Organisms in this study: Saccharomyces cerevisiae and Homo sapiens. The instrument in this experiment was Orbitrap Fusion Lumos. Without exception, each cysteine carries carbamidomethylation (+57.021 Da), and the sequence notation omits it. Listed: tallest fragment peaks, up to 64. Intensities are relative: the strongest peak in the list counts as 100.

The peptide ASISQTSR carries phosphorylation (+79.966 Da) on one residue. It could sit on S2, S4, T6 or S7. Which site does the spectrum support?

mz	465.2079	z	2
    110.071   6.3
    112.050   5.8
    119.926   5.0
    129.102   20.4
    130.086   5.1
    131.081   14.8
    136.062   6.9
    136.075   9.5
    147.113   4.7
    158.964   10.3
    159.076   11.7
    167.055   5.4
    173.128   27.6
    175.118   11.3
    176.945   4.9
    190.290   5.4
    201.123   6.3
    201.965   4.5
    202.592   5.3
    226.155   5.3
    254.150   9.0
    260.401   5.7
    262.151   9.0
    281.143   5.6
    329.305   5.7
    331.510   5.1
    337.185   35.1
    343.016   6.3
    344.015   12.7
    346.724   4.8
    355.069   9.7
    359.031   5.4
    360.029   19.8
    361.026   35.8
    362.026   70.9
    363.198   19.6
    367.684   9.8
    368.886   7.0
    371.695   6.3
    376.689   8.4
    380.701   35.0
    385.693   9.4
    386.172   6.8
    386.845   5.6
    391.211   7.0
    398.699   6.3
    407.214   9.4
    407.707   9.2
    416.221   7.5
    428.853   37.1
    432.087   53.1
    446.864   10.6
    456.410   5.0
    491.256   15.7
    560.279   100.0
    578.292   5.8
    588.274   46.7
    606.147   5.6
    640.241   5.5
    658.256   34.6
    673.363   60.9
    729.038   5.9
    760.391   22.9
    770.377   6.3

When tested against b2+ at 159.076, y6++ at 386.172 and y5+ at 658.256, the placement at S4 holds and the placement at S2 does not. Compatible with y3+ at 363.198 and y4+ at 491.256: S4. Not compatible: T6. Fits S4, not S7: y2+ at 262.151, y3+ at 363.198 and y4+ at 491.256. The modification resides on S4; written in full, ASIS(+79.97)QTSR.

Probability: 0.99
Peaks accounted for: {"131.081": "a2+", "159.076": "b2+", "173.128": "internal SI-CO", "175.118": "y1+", "201.123": "internal SI", "254.150": "b3-H2O+", "262.151": "y2+", "337.185": "y6-H3PO4++", "363.198": "y3+", "380.701": "y7-H3PO4++", "386.172": "y6++", "416.221": "parent-H3PO4++", "491.256": "y4+", "560.279": "y5-H3PO4+", "640.241": "y5-H2O+", "658.256": "y5+", "673.363": "y6-H3PO4+", "760.391": "y7-H3PO4+"}